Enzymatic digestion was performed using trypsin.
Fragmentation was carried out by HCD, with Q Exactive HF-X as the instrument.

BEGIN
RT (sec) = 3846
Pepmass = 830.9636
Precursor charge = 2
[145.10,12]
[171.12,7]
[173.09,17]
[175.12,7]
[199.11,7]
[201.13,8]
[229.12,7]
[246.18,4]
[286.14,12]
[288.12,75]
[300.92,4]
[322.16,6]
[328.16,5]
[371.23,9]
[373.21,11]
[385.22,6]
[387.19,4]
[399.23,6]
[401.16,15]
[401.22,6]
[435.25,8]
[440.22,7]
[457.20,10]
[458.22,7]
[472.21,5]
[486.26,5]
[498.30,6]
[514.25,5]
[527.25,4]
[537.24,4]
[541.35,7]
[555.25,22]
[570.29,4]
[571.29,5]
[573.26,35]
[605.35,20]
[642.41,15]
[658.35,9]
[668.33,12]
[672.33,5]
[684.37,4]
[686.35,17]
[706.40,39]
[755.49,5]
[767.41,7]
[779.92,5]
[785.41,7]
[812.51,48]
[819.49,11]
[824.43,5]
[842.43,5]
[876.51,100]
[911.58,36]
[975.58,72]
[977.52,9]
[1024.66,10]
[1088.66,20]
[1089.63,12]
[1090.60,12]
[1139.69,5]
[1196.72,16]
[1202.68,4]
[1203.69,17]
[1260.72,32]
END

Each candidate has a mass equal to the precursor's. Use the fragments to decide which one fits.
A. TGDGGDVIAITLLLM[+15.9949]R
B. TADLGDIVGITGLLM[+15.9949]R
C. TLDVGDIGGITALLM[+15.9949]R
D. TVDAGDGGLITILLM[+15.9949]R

B
The b and y ions that match come to 3 for A, 17 for B, 4 for C and 5 for D.

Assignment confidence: 0.99
What each peak is: y1 = 175.12 | y2 = 322.16 | y3 = 435.25 | y5 = 605.35 | y6 = 706.40 | y7 = 819.49 | y8 = 876.51 | y9 = 975.58 | y10 = 1088.66 | y11 = 1203.69 | y12 = 1260.72 | b2 = 173.09 | b3 = 288.12 | b6 = 573.26 | b7 = 686.35 | b8 = 785.41 | b9 = 842.43 | y5-CH4SO = 541.35 | y6-CH4SO = 642.41 | y7-CH4SO = 755.49 | y8-CH4SO = 812.51 | y9-CH4SO = 911.58 | y10-CH4SO = 1024.66 | y11-CH4SO = 1139.69 | y12-CH4SO = 1196.72 | b5-H2O = 440.22 | b6-H2O = 555.25 | b7-H2O = 668.33 | b8-H2O = 767.41 | b9-H2O = 824.43 | a2 = 145.10 | a7 = 658.35 | int(LG) = 171.12 | int(DL-CO) = 201.13 | int(DL) = 229.12 | int(DLG) = 286.14 | int(VGIT) = 371.23 | int(GDIV) = 385.22 | int(LGDI) = 399.23